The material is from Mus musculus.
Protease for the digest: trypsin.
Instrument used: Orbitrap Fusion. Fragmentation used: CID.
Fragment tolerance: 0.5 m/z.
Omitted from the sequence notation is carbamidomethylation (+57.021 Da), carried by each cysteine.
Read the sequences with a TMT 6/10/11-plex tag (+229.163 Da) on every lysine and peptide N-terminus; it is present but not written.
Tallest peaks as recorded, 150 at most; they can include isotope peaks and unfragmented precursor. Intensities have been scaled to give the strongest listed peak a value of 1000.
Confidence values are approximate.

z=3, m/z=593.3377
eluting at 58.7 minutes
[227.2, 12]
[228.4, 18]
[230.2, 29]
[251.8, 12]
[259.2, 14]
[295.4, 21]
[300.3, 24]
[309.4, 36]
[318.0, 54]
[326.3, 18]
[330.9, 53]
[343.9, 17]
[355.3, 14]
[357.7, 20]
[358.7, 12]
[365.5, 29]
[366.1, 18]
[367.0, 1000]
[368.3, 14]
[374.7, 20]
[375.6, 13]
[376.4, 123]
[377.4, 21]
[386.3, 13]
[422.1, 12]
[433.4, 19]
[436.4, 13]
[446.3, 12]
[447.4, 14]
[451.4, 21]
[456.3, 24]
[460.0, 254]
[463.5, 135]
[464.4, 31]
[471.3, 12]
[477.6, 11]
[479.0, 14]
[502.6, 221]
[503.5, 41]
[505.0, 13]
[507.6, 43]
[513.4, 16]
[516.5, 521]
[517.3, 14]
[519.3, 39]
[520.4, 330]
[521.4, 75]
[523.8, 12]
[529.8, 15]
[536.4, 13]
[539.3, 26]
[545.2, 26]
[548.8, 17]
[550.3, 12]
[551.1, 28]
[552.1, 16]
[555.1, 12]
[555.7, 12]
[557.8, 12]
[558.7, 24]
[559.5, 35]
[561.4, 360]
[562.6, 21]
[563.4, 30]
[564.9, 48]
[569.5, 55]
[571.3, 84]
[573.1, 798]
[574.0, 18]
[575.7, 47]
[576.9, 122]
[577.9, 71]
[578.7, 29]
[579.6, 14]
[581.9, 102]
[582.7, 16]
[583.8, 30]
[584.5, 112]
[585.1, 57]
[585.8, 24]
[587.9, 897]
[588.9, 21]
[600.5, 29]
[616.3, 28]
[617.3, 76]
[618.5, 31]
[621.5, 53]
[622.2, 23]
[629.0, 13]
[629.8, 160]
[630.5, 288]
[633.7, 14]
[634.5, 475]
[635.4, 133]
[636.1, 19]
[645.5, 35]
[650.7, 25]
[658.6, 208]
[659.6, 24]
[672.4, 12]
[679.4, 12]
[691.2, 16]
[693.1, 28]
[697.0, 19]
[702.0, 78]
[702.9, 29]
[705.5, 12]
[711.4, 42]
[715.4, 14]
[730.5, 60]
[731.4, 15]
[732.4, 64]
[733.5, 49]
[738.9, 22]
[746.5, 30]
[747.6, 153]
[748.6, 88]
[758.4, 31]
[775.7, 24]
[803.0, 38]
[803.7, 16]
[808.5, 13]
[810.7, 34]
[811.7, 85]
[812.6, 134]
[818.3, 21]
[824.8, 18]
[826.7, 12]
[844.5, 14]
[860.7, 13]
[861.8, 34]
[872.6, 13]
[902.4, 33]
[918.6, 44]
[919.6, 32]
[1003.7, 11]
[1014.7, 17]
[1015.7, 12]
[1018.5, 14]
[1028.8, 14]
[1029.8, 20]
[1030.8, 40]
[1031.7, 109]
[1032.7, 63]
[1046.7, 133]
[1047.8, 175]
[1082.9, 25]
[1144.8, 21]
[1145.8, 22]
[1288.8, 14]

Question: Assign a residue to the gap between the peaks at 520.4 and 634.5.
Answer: The interval measures 114.1 and matches asparagine (N), residue mass 114.0.

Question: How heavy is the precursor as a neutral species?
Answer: The value is 1776.991 Da, the product of (m/z − 1.00728) and 3.

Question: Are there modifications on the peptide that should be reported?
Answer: No modifications to list.

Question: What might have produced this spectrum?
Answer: RSGSDWILNGSK (prob. 99%)

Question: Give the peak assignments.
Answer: 367.0 b5^2, 376.4 y1, 377.4 y1 13C, 460.0 b6^2, 463.5 y2, 464.4 y2 13C, 502.6 a3 or y3-18, 516.5 b7^2, 520.4 y3, 521.4 y3 13C, 573.1 b8^2, 629.8 b9^2, 634.5 y4, 635.4 y4 13C, 658.6 b10^2, 702.0 b11^2, 732.4 b5, 747.6 y5, 748.6 y5 13C, 918.6 b6, 919.6 b6 13C, 1031.7 b7, 1032.7 b7 13C, 1046.7 y7

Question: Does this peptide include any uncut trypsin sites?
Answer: Cleavage did not occur after R1; the total is 1.

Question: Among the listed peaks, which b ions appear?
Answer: b5, b6, b7, b8, b9, b10 and b11.